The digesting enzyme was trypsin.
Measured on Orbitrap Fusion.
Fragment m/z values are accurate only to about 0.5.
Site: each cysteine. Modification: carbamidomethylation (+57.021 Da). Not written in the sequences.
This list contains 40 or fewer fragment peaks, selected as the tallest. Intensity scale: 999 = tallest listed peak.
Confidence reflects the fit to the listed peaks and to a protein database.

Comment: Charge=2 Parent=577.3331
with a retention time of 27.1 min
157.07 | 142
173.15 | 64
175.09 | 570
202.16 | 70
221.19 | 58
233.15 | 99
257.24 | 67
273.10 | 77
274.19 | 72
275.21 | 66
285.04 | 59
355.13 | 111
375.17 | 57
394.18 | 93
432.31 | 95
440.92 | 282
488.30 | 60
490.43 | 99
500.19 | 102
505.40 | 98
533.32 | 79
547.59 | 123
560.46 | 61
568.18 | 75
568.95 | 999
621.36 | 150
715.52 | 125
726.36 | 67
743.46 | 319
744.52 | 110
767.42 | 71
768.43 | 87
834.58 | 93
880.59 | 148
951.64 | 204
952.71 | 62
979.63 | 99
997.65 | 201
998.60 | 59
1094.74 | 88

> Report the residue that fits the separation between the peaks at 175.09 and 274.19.
Difference 99.10, in line with valine (V) (residue mass 99.07).

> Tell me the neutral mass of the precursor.
Applying (m/z − 1.00728) × 2 yields 1152.652 Da.

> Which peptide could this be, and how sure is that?
RYNVPIHVR, 99%

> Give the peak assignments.
157.07 = y(1)-H2O+, 175.09 = y(1)+, 257.24 = y(2)-NH3+, 274.19 = y(2)+, 394.18 = y(3)-NH3+, 440.92 = b(7)++, 533.32 = b(4)+, 621.36 = y(5)+, 715.52 = a(6)+, 726.36 = b(6)-NH3+, 743.46 = b(6)+, 744.52 = b(6)+ M+1, 834.58 = y(7)+, 880.59 = b(7)+, 951.64 = a(8)+, 979.63 = b(8)+, 997.65 = y(8)+, 998.60 = y(8)+ M+1

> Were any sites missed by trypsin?
1 altogether: after R1.

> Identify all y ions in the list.
y1, y2, y5, y7 and y8.

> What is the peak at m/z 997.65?
The peak at m/z 997.65 is the ion y(8)+, which here means the last 8 residues (YNVPIHVR), charge 1+.